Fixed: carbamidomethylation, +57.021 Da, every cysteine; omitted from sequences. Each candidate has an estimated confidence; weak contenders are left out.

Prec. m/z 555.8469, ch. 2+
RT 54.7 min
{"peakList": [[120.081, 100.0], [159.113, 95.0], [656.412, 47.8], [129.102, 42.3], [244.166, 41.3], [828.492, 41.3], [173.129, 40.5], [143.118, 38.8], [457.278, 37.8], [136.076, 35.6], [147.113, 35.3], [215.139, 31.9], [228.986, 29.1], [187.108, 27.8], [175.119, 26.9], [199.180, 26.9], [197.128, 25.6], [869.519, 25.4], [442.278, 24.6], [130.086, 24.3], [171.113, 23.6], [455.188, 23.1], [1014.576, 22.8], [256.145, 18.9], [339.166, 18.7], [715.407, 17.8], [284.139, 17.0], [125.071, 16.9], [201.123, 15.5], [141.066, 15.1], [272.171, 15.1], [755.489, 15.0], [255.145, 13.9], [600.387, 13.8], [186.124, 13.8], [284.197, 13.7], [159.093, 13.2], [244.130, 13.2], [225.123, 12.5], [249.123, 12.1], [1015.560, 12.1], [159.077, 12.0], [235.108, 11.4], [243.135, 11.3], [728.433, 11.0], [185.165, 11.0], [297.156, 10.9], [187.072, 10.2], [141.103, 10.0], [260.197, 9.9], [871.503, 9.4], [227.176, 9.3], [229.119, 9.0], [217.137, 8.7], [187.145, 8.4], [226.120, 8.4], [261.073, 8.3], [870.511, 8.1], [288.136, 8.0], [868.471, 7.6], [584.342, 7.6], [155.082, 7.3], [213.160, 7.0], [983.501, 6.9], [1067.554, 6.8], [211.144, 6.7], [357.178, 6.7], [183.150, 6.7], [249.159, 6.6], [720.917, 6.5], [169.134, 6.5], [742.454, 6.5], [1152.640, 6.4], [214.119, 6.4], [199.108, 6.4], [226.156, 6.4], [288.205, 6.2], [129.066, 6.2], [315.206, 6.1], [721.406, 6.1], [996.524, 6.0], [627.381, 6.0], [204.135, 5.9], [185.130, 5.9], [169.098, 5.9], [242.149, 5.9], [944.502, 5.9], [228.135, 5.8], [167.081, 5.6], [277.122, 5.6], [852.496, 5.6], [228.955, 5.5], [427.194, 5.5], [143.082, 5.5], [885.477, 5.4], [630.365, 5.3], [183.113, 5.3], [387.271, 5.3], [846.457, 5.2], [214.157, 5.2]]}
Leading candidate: LGIVTGIPGVGK
P(correct): 75%
Competing matches: IGIVTGIPGVGK 15%
These differ only by I and L, which have the same mass.
Peak annotations (best match):
- 129.102: y1-H2O
- 130.086: y1-NH3
- 143.118: a2
- 147.113: y1
- 171.113: b2
- 186.124: y2-H2O
- 187.108: y2-NH3
- 204.135: y2
- 284.197: b3
- 457.278: y5
- 627.381: y7
- 728.433: y8
Apparently also in the isolation window: ELNVTLGLPR [z=2] - y1 175.119, b2 243.135, y2 272.171, b3 357.178, y4 442.278, y6 656.412, y8 869.519

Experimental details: Sample details: organism: Metallosphaera javensis; material: whole cells; treatment: none (host monoculture). Enzyme used for proteolysis: trypsin. Acquisition details: instrument Orbitrap Exploris 480, fragmentation HCD.